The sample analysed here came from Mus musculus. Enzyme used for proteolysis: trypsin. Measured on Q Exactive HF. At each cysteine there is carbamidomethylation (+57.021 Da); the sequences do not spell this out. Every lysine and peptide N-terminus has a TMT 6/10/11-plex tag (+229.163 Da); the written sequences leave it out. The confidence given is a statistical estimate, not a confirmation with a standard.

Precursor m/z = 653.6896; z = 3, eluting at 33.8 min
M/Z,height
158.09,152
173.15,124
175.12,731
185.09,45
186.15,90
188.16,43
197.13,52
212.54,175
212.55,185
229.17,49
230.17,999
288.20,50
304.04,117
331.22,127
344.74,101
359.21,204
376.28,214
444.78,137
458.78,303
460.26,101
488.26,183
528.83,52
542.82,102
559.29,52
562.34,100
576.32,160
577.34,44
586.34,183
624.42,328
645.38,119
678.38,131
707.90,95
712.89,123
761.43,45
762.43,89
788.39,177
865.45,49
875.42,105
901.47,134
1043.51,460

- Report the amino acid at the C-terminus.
  Residue: arginine (R).

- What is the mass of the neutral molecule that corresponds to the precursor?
  Take the m/z, subtract 1.00728, multiply what remains by 3, and you get 1958.047 Da.

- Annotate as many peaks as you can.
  [(175.12, "y1 +R"), (788.39, "y7"), (875.42, "y8 +S"), (1043.51, "y10 +PA"), (359.21, "b1 +E"), (488.26, "b2 +E"), (559.29, "b3 +A"), (458.78, "b4++ +K"), (542.82, "b6++ +PA"), (586.34, "b7++ +S"), (678.38, "b9++ +PS"), (158.09, "y1-NH3"), (577.34, "b7-H2O++"), (712.89, "b10-H2O++"), (762.43, "b11-H2O++"), (331.22, "a1"), (460.26, "a2"), (185.09, "SP internal"), (230.17, "tag ion")]

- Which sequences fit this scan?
  EEAKPASPSSVQDR
ID confidence: 0.99

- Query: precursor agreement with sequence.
  m/z (calc) = 653.6898; error = -0.3 ppm.

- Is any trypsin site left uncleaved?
  There are none.

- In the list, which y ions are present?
  y1, y7, y8 and y10.